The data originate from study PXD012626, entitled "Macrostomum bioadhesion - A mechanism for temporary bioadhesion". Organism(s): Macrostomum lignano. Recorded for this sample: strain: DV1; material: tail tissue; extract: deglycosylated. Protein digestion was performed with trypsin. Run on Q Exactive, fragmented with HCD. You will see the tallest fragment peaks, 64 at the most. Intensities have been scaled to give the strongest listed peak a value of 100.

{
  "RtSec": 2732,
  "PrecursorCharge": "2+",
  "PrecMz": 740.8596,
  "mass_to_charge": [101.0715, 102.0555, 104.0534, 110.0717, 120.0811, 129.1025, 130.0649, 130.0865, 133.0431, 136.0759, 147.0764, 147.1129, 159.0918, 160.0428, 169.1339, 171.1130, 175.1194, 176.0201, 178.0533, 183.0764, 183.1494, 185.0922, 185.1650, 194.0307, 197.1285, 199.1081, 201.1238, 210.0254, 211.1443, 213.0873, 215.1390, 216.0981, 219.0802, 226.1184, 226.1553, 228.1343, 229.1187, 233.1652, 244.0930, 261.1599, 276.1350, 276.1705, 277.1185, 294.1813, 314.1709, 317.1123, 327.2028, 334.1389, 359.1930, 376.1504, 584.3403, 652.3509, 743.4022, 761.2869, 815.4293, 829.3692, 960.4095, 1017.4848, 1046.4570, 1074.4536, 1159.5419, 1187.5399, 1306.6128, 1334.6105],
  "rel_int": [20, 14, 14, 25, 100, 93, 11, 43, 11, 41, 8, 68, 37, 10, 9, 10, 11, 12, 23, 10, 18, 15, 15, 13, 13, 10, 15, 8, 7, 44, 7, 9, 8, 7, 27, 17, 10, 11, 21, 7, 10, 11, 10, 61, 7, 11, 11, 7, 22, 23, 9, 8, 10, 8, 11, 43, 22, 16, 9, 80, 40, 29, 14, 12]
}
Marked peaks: 147.1129 y1 | 294.1813 y2 | 652.3509 y5 | 314.1709 b3 | 829.3692 b7 | 960.4095 b8 | 1074.4536 b9 | 1187.5399 b10 | 1334.6105 b11 | 129.1025 y1-18 | 130.0865 y1-17 | 276.1705 y2-18 | 183.0764 b2-18 | 102.0555 a1 | 1046.4570 a9 | 1159.5419 a10 | 1306.6128 a11 | 104.0534 imm. M | 120.0811 imm. F
Top candidate: [+42.0106]-SAIDREDMNIFK
Conf.: confident
Also possible: none close
Modifications: acetylation on the N-terminus
Elemental formula: C63H101N17O22S
Mass error: +1.3 ppm
Intensity explained: 51%
Backbone bonds with an ion: 6 of 11
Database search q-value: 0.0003